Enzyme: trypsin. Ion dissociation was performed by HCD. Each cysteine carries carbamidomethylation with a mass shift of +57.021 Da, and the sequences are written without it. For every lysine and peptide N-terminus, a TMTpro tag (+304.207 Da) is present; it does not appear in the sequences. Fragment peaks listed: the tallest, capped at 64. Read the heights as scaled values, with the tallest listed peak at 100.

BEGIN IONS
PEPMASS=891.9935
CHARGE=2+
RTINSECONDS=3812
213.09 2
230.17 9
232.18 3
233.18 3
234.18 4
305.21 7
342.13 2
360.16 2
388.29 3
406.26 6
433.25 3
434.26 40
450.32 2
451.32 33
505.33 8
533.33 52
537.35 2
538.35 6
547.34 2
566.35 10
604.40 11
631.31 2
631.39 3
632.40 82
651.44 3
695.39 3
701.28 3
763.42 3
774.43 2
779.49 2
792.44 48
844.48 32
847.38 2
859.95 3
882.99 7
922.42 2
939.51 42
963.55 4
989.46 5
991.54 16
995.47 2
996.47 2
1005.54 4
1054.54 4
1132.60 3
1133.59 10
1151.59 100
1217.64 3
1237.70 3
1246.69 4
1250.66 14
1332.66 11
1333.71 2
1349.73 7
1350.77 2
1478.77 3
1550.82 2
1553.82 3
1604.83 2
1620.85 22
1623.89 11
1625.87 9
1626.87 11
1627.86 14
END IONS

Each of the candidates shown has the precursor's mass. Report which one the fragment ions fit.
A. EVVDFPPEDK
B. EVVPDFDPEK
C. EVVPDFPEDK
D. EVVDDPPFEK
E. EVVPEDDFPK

Candidate C, EVVPDFPEDK.

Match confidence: secure
Fragment ions:
internal-PD: 213.09
cleaved tag: 305.21
internal-PED: 342.13
internal-PDF: 360.16
a1: 406.26
b1: 434.26
y1: 451.32
a2: 505.33
b2: 533.33
y2: 566.35
a3: 604.40
b3: 632.40
y3: 695.39
internal-PDFPED: 701.28
y4-H2O: 774.43
y4: 792.44
b5: 844.48
precursor-H2O²⁺: 882.99
y5: 939.51
a6: 963.55
b6: 991.54
y6: 1054.54
y7-H2O: 1133.59
y7: 1151.59
b8: 1217.64
y8: 1250.66
b9: 1332.66
y9: 1349.73
Apparently also in the isolation window: EISEELQISK/2 at m/z 892.52, with y2 538.35, b2 547.34, y3 651.44, b4 763.42, y4 779.49, b6 1005.54, y8 1237.70, b8 1246.69, b9 1333.71